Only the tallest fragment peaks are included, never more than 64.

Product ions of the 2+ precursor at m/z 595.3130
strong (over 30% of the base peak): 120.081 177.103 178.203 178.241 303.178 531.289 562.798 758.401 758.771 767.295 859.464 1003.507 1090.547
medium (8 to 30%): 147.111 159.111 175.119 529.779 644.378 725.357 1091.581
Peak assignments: {"159.111": "a2", "175.119": "y1", "303.178": "y2", "531.289": "y4", "644.378": "y5", "859.464": "y7", "1003.507": "y9", "1090.547": "y10"}
Potential peptides:
1. VSGSTNILDQR	99%
Modified residues: none | Explained intensity: 45% | Neutral mass: 1188.611 Da | Order taken from the database: G3-S4, T5-N6, L8-D9

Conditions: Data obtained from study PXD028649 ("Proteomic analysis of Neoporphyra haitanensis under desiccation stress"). Material from Pyropia haitanensis was analysed. The enzyme used for digestion was trypsin. Peptides were fragmented with HCD and the spectra were recorded on Orbitrap Fusion Lumos.